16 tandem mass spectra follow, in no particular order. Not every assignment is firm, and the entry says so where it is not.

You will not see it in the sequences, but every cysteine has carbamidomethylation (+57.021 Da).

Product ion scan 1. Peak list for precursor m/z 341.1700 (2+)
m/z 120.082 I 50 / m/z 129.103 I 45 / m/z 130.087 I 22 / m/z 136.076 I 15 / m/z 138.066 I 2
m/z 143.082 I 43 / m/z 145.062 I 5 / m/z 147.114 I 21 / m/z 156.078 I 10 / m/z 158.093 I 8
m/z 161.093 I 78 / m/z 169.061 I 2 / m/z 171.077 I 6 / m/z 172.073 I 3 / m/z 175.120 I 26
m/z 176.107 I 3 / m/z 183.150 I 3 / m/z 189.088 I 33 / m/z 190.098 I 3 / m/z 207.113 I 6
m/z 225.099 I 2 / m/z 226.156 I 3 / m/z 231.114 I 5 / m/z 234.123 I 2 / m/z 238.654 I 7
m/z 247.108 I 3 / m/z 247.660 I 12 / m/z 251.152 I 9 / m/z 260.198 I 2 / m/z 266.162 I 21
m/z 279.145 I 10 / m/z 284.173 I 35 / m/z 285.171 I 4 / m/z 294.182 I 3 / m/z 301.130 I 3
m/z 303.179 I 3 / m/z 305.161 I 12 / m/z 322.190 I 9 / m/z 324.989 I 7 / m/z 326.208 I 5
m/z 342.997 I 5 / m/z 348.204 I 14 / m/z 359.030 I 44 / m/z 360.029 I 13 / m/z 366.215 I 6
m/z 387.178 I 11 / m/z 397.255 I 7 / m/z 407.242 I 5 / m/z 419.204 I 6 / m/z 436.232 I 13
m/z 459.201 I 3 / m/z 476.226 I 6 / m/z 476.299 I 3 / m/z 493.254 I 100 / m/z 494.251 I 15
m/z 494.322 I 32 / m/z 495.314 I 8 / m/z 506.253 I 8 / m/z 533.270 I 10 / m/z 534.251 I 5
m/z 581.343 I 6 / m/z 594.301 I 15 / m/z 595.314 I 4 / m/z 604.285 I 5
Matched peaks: no assignments
Shortlist: not identified

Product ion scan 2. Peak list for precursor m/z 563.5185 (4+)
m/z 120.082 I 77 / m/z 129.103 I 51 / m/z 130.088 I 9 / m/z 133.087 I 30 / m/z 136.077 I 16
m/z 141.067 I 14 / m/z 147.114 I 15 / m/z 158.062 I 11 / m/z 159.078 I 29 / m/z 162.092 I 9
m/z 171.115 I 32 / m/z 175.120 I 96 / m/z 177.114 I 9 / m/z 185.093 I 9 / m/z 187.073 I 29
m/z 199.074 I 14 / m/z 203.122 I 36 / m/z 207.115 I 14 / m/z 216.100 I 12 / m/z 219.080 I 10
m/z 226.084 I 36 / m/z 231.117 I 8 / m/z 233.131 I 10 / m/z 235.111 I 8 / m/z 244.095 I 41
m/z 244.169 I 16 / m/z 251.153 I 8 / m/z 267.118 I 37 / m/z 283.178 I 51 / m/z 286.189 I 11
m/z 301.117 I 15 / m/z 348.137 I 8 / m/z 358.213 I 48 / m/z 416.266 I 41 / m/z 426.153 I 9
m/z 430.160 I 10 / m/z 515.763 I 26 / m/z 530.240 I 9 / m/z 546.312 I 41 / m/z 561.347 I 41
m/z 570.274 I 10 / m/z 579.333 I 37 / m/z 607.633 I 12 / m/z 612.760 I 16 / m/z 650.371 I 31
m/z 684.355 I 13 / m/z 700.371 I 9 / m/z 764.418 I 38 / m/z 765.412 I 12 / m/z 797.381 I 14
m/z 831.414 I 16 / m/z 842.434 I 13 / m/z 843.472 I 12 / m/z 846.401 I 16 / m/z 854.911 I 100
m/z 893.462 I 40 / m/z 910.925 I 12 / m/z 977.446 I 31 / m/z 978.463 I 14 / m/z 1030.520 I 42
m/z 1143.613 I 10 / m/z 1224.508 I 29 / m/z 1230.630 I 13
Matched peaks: no assignments
Shortlist: no confident match

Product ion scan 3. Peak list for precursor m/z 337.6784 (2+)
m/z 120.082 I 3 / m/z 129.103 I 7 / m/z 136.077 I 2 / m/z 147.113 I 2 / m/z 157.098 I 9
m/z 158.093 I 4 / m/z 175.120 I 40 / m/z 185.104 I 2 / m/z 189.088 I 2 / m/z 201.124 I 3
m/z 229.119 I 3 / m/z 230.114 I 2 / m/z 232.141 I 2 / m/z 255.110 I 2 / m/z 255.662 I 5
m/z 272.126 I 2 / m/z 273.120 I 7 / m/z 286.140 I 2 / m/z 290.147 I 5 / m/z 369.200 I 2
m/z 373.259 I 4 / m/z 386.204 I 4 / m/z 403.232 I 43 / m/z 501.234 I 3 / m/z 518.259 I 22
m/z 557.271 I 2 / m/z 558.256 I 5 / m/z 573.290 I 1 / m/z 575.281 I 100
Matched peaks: 575.281 = y(6); 518.259 = y(5); 157.098 = b(2); 129.103 = a(2); 558.256 = y(6)-NH3; 386.204 = y(4)-H2O; 501.234 = y(5)-NH3; 201.124 = y(2)-NH3; 557.271 = y(6)-H2O; 147.113 = y(1)
Shortlist:
- VGNEGAK 60%
- none of these 40%

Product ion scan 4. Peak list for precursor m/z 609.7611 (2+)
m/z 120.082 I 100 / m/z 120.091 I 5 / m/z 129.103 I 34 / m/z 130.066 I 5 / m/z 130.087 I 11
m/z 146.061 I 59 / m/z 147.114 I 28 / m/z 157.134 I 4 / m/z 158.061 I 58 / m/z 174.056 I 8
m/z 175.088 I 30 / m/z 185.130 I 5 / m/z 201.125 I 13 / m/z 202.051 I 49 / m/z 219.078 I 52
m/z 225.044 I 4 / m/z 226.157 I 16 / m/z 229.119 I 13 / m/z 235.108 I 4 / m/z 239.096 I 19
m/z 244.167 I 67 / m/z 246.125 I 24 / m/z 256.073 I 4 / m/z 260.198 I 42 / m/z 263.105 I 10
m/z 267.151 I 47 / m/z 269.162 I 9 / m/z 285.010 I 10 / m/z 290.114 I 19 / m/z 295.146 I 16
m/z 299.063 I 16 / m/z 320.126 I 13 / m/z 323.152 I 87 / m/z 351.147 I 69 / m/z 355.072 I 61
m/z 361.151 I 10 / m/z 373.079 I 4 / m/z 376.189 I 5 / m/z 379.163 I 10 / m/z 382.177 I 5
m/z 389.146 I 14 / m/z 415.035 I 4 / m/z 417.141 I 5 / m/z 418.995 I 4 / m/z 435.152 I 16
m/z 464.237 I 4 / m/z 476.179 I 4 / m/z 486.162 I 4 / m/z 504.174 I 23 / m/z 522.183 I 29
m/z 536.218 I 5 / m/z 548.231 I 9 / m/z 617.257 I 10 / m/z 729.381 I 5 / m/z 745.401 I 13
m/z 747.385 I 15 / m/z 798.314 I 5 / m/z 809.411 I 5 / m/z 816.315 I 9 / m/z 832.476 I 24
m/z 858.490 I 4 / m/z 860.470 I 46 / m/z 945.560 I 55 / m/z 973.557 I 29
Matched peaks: no assignments
Shortlist: no reliable match

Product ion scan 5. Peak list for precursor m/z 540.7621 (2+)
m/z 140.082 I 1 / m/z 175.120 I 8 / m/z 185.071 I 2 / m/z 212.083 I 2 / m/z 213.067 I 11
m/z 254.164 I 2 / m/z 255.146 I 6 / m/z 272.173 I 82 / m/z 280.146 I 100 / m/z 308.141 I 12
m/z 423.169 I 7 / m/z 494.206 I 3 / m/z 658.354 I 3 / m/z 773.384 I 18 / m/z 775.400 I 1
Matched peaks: 272.173 = y(2); 773.384 = y(6); 175.120 = y(1); 255.146 = y(2)-NH3
Shortlist:
- YSGSDWLPR 70%
- none of these 30%

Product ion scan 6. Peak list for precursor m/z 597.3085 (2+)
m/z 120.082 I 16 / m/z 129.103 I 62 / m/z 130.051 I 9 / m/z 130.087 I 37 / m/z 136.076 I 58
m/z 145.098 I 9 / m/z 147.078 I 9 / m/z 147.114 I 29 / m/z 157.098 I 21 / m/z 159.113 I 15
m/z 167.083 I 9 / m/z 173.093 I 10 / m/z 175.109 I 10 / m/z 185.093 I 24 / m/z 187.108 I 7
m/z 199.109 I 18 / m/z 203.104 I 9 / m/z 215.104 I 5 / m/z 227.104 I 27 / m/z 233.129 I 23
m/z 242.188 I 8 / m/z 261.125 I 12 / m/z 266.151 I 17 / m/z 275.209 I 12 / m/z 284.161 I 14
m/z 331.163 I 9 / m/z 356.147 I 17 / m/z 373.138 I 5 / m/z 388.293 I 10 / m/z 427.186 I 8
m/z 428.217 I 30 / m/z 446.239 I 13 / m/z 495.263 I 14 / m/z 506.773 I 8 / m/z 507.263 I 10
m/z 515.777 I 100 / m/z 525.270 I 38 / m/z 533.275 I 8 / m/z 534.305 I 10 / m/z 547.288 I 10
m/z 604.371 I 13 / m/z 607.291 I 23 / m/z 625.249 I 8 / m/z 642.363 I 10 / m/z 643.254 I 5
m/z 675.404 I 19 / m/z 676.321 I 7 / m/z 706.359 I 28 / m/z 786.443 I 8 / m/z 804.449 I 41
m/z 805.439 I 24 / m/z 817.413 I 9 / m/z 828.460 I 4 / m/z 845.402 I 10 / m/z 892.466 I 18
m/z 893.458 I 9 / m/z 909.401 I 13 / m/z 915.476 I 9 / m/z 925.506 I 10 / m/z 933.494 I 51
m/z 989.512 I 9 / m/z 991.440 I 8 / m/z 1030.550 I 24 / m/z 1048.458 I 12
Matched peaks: 129.103 = y(1)-H2O; 933.494 = y(8); 804.449 = y(7); 130.087 = y(1)-NH3; 147.114 = y(1); 233.129 = a(2); 675.404 = y(6); 261.125 = b(2); 915.476 = y(8)-H2O; 817.413 = b(7); 786.443 = y(7)-H2O
Shortlist:
- M[Oxidation]LEEKLGTEK 70%
- none of these 30%

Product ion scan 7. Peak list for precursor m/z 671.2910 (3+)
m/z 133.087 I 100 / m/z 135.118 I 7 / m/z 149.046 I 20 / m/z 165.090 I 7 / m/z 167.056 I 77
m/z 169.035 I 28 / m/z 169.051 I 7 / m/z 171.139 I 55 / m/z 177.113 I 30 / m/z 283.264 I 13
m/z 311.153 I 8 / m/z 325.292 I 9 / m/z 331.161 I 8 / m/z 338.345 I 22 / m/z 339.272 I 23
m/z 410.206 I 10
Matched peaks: 311.153 = y(5)++
Shortlist:
- EGGESKDGWVCEGNVCTK 35%
- none of these 65%

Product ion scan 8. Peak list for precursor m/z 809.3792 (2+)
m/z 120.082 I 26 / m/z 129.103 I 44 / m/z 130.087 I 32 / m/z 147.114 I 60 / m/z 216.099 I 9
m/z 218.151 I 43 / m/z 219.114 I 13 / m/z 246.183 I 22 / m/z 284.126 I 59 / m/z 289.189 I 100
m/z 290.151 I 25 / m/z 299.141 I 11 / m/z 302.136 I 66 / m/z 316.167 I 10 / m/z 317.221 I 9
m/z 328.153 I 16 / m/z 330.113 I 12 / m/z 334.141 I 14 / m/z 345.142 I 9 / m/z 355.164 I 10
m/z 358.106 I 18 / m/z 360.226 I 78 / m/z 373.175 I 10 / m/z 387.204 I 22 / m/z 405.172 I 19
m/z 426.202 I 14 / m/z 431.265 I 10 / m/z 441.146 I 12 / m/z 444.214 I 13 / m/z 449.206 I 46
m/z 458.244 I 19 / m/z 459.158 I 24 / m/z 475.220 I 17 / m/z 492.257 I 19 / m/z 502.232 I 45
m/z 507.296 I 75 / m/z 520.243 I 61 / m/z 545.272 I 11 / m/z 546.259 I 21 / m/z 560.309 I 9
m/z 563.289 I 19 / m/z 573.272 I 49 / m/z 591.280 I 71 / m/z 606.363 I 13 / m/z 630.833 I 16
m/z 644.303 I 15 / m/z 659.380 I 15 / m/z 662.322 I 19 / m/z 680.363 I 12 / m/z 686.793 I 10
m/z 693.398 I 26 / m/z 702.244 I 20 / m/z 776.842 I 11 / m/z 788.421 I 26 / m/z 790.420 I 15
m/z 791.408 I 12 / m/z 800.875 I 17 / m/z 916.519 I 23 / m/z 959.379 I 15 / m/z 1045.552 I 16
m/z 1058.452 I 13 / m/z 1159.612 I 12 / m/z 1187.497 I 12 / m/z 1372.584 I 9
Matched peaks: no assignments
Shortlist: unassigned

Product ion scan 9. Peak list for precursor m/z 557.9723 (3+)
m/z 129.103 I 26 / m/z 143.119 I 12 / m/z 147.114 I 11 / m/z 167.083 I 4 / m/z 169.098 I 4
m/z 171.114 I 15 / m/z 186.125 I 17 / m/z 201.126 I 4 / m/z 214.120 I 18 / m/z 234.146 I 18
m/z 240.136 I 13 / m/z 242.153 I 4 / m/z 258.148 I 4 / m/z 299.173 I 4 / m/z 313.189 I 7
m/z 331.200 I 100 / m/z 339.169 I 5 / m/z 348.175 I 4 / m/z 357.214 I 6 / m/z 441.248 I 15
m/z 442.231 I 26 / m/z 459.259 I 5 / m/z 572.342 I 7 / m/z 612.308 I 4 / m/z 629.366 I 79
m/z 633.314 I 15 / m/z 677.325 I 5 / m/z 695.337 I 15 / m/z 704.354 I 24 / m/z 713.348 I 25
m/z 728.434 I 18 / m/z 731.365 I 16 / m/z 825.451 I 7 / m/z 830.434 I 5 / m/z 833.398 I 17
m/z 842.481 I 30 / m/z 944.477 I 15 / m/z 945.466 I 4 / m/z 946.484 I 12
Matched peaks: no assignments
Shortlist: not identified

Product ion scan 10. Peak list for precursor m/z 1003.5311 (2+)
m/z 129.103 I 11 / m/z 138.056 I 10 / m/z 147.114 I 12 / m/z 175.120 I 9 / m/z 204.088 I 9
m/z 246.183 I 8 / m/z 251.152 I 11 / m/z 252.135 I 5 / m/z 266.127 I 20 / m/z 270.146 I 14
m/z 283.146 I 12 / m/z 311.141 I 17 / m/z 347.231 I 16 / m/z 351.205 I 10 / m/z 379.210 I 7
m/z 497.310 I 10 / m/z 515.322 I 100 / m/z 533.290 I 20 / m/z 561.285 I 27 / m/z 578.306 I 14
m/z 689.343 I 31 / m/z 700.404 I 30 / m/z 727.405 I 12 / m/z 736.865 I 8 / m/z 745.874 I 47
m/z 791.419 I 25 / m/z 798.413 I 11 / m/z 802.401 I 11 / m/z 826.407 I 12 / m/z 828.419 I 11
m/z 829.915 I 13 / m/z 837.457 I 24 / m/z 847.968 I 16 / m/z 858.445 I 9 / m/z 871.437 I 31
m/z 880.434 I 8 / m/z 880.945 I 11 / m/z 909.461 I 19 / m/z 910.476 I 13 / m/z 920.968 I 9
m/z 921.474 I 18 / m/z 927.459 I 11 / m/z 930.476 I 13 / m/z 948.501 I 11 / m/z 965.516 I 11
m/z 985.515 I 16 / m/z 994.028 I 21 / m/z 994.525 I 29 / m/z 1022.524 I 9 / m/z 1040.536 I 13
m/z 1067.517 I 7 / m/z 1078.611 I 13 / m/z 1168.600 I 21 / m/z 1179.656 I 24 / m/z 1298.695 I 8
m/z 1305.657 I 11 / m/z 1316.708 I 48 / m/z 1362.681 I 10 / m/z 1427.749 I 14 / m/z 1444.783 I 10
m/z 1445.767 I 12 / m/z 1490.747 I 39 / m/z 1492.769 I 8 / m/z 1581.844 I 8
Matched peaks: no assignments
Shortlist: none found

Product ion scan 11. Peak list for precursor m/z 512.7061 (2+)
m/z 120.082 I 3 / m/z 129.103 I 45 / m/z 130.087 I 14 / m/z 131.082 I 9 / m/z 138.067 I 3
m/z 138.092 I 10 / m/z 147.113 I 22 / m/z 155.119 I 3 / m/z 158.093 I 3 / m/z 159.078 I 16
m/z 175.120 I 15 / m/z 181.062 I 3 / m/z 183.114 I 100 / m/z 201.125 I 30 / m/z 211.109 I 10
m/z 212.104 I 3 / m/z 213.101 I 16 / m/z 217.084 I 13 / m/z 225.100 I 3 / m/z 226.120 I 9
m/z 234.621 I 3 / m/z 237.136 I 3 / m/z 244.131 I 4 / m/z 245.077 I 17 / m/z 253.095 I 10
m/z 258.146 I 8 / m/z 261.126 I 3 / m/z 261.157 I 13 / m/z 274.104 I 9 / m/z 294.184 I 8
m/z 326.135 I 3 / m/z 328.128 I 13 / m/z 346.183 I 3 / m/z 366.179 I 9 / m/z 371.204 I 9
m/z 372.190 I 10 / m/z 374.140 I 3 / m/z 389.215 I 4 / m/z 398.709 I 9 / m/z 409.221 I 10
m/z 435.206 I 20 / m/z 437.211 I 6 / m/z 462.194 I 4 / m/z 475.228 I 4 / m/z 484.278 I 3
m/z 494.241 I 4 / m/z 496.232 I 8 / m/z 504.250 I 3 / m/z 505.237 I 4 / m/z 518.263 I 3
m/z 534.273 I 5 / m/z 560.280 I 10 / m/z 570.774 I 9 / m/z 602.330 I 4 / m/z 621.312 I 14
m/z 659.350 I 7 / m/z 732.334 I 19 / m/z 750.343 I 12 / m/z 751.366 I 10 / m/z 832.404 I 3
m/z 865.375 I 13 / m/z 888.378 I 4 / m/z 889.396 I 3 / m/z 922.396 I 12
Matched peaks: no assignments
Shortlist: not identified

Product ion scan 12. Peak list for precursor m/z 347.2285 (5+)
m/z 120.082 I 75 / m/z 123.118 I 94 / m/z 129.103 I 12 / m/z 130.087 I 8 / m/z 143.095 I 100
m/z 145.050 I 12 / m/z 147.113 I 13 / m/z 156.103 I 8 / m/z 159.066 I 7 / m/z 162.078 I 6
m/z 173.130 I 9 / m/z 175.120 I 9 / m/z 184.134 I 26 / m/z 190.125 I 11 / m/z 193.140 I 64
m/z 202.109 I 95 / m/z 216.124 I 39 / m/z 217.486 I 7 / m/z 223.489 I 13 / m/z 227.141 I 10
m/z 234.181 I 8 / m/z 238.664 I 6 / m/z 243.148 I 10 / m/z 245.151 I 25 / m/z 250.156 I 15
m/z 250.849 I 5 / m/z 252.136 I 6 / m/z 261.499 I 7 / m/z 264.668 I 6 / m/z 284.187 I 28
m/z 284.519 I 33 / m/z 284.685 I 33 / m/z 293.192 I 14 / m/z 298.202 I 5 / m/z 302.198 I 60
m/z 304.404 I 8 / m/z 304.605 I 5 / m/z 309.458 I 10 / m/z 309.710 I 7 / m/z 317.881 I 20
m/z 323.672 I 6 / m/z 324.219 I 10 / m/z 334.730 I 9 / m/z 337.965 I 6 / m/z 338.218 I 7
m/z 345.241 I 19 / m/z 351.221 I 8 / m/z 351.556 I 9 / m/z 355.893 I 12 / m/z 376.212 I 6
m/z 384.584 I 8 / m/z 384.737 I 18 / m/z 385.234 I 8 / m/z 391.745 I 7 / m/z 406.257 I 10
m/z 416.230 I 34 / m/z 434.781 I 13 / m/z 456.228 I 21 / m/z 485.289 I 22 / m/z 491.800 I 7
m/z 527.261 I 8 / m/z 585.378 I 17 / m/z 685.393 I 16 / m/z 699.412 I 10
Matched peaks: no assignments
Shortlist: unknown

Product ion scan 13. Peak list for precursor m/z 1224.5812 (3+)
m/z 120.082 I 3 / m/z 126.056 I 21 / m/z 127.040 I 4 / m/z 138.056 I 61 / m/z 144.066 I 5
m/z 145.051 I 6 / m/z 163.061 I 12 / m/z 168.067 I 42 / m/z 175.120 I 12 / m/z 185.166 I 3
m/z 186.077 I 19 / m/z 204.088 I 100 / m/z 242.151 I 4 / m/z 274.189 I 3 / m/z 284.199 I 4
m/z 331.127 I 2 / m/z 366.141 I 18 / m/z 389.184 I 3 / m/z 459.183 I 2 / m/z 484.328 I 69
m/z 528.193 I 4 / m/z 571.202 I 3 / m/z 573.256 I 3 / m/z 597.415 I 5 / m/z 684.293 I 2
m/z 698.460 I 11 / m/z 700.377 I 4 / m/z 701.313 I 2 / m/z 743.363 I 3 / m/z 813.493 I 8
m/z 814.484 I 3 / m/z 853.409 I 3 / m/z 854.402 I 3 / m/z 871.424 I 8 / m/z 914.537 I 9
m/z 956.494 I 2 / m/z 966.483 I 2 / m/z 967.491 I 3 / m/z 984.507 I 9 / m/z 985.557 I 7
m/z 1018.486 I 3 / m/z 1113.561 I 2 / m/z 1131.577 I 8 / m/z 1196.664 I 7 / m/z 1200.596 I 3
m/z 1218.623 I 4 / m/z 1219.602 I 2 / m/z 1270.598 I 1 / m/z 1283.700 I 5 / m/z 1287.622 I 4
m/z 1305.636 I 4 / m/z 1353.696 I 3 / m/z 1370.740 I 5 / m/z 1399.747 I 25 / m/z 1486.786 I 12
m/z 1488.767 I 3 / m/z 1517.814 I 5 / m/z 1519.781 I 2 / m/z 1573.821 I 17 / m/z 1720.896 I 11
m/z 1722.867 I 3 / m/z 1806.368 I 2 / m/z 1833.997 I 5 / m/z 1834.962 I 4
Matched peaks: no assignments
Shortlist: not identified

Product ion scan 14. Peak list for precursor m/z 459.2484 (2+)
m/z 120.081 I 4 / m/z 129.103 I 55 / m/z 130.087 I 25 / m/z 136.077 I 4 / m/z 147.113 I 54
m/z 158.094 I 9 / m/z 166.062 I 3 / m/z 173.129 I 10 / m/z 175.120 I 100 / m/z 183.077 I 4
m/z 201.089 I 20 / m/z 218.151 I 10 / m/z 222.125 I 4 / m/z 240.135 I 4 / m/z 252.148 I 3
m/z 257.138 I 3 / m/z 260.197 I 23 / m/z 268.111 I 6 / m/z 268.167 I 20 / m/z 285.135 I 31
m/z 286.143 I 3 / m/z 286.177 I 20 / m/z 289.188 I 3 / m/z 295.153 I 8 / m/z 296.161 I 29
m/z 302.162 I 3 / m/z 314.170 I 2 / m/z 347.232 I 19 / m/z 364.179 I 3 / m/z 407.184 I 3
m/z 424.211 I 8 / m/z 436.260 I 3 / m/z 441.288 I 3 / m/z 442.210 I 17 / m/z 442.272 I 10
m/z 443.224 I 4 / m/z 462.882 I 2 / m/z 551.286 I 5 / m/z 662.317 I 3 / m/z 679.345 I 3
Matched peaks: no assignments
Shortlist: no confident match

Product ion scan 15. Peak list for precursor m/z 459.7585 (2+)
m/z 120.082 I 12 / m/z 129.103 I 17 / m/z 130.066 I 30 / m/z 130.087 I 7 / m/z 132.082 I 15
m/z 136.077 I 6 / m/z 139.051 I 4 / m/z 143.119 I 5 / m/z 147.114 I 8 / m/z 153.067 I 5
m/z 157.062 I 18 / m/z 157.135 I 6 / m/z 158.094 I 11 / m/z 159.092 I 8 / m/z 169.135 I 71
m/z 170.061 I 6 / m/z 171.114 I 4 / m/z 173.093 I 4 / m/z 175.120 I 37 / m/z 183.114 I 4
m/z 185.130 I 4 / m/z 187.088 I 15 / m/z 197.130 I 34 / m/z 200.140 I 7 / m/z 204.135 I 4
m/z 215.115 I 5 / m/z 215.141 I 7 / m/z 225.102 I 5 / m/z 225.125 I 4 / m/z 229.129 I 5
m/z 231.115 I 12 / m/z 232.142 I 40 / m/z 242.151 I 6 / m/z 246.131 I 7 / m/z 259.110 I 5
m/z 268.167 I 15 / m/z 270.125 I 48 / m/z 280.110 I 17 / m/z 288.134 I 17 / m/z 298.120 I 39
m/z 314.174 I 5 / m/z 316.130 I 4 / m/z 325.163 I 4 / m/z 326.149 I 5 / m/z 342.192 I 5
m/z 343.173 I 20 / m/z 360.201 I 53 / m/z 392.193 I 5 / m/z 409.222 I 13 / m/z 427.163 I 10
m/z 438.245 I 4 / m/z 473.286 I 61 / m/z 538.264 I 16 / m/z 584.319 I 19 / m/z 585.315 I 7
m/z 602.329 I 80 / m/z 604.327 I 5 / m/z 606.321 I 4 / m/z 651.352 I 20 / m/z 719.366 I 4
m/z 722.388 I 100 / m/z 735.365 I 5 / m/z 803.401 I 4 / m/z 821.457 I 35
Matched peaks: 722.388 = y(6); 169.135 = a(2); 175.120 = y(1); 821.457 = y(7); 197.130 = b(2); 651.352 = y(5); 538.264 = y(4); 268.167 = b(3); 409.222 = y(3); 158.094 = y(1)-NH3; 136.077 = immonium Y; 229.129 = y(2)-NH3; 392.193 = y(3)-NH3; 314.174 = internal AIE
Shortlist:
- PVAIEYAR 90%
Precursor error: +5.9 ppm
Intensity explained: 35%

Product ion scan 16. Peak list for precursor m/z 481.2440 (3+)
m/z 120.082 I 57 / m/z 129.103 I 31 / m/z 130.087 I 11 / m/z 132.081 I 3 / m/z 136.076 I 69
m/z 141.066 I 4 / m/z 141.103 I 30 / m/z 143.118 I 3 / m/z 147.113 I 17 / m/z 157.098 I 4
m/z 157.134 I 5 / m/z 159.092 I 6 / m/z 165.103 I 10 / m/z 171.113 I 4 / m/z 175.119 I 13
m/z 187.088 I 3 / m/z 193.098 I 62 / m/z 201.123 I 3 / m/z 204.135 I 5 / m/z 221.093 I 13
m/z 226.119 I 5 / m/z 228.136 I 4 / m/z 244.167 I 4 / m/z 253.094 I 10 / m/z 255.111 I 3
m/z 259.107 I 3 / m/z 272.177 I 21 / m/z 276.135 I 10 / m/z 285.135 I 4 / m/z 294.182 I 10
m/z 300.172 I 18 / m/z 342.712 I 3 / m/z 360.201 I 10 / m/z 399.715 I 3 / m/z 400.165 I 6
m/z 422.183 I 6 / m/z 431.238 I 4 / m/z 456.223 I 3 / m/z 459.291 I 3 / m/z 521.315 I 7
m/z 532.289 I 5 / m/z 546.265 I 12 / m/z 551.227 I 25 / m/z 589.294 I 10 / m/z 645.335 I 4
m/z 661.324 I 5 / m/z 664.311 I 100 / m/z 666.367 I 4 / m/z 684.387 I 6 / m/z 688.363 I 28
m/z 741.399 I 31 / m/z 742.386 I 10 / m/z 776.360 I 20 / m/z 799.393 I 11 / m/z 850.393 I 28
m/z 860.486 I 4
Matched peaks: 120.082 = immonium F; 129.103 = y(1)-H2O; 776.360 = b(6); 147.113 = y(1); 130.087 = y(1)-NH3; 204.135 = y(2); 661.324 = b(5); 532.289 = b(4); 666.367 = y(6); 456.223 = y(4); 255.111 = b(2)-NH3
Shortlist:
- DRLFEDPLHDGK 80%
- none of these 20%

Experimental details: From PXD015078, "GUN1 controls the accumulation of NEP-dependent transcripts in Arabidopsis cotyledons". The biological source of the sample is Arabidopsis thaliana. Soluble protein extracts from 6-day-old seedlings grown on plates with or without the plastid translation inhibitor lincomycin were analysed by DDA proteomics to find chloroplast transit peptide fragments. Wild type and gun1 mutants were compared; the runs here are wild type (Col-0) only. Proteins were cut into peptides with trypsin. Source instrument: Q Exactive.